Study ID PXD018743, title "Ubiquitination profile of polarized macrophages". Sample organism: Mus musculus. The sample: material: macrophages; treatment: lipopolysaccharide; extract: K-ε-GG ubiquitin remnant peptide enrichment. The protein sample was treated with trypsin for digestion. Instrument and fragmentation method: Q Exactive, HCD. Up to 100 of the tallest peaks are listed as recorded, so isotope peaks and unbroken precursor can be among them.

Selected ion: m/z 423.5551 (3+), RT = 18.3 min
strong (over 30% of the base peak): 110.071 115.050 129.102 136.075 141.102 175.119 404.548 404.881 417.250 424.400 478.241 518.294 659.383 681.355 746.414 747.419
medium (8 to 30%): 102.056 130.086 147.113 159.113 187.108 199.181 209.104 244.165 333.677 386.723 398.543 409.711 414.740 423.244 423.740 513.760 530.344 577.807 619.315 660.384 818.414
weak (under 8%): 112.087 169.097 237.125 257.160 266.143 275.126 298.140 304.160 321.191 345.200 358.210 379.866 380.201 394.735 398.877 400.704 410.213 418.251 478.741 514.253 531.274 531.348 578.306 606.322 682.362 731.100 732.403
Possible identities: {"K[GG]AHHYTIER": "99%"}
PTMs: a diglycine remnant of ubiquitin on K1
Formula: C55H85N19O16
Precursor mass error: +1.0 ppm
Bond coverage: 8 of 8
Organism: Mus musculus
Neutral mass: 1267.643 Da
Assigned peaks: [(175.12, "y1"), (304.16, "y2"), (417.25, "y3"), (518.29, "y4"), (681.36, "y5"), (818.41, "y6"), (409.71, "y6^2+"), (478.24, "y7^2+"), (513.76, "y8^2+"), (400.70, "y6-H2O^2+"), (102.06, "E immonium"), (110.07, "H immonium"), (112.09, "R-NH3 immonium"), (136.08, "Y immonium"), (410.21, "y6^2+ isotope"), (418.25, "y3 isotope"), (478.74, "y7^2+ isotope"), (682.36, "y5 isotope")]